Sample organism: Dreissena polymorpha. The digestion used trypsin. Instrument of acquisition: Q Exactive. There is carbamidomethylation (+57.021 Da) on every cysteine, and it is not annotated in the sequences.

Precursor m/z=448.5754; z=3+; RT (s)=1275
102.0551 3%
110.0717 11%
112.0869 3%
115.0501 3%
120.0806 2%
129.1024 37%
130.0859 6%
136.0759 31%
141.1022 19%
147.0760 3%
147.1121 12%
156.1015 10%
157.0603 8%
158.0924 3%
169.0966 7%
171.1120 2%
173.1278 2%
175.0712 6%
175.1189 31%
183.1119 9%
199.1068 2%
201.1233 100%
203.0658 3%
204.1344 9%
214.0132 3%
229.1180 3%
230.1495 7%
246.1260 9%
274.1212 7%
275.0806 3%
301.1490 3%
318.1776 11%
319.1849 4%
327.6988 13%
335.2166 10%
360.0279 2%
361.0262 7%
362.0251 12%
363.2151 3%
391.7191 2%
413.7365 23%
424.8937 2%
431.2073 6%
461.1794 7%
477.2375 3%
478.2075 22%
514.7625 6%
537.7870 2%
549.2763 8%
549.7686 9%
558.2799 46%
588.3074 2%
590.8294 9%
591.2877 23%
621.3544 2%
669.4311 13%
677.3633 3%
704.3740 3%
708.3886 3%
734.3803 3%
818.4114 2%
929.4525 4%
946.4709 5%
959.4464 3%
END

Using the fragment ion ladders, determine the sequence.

The precursor appears at m/z 448.5754 with charge 3+; its neutral mass is 1342.704 Da.

y series read C-terminus first; origin at water plus a proton (19.018):
y1 147.1121: +128.0943 = K
y2 204.1344: +57.0223 = G
y3 318.1776: +114.0432 = N
y4 478.2075: +160.0299 = C(+57.02)
y5 591.2877: +113.0802 = L/I
y6 704.3740: +113.0863 = L/I
y7 818.4114: +114.0374 = N
y8 946.4709: +128.0595 = Q
The gap from the last y ion to the whole peptide (MH+) is 397.24, which corresponds to a stretch that the mass alone does not identify

So far the sequence reads [gap 397.24]QNLLCNGK, with masses in place of the unread parts. Each L may be isoleucine.

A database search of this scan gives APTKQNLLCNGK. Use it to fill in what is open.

The gap of 397.24 is APTK, calculated 397.233.
The peptide's calculated mass is 1342.703 Da.

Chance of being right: 99%
Peaks accounted for:
mz,ion
147.1121,y1
204.1344,y2
318.1776,y3
478.2075,y4
591.2877,y5
704.3740,y6
818.4114,y7
946.4709,y8
537.7870,y9²⁺
588.3074,y10²⁺
424.8937,y11³⁺
169.0966,b2
129.1024,y1-H2O
130.0859,y1-NH3
301.1490,y3-NH3
461.1794,y4-NH3
929.4525,y8-NH3
141.1022,a2